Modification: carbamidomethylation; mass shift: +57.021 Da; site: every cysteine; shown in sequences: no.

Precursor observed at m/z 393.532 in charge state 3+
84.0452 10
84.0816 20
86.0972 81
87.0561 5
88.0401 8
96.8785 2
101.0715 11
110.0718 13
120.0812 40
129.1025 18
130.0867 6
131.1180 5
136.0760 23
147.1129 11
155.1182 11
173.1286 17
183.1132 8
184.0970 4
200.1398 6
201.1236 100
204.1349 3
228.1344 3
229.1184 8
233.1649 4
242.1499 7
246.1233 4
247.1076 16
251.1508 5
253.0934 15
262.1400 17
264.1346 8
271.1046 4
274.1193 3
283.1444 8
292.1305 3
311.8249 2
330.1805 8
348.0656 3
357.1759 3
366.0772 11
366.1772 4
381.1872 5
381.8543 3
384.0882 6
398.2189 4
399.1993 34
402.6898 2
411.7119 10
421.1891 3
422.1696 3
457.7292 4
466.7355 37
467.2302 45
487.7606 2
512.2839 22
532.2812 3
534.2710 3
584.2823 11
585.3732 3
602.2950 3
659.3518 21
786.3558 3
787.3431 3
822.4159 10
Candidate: N[Deamidated]LQYFIHDK (98%)
Calculated mass: 1177.5768 Da
Bonds covered: 8 of 8
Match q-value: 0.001
From protein: 5'-3' exoribonuclease 1 (XRN1, P22147)
Location: 146-154
Measured neutral mass: 1177.574 Da
Marked peaks: 84.0452 (imm Q-17), 84.0816 (imm K-17), 86.0972 (imm L/I), 88.0401 (a1), 101.0715 (imm Q), 110.0718 (imm H), 120.0812 (imm F), 129.1025 (y1-18), 130.0867 (y1-17), 136.0760 (imm Y), 147.1129 (y1), 201.1236 (a2), 229.1184 (b2), 242.1499 (int LQ), 251.1508 (int IH), 253.0934 (int HD), 262.1400 (y2), 264.1346 (int QY-28), 292.1305 (int QY), 330.1805 (y5(2+)), 357.1759 (b3), 366.1772 (int IHD), 381.1872 (y3-18), 398.2189 (int FIH), 399.1993 (y3), 411.7119 (y6(2+)), 466.7355 (y7-18(2+)), 467.2302 (y7-17(2+)), 512.2839 (y4), 532.2812 (y8(2+)), 659.3518 (y5), 822.4159 (y6)

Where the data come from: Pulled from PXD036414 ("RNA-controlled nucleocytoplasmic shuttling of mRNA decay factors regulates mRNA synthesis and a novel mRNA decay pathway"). The sample material stems from Saccharomyces cerevisiae. Sample details: treatment: anti-FLAG pull-down (bait Xrn1-FLAG); extract: SDS-PAGE in-gel tryptic digest. For digestion, trypsin was used. Acquisition details: instrument Q Exactive, fragmentation HCD.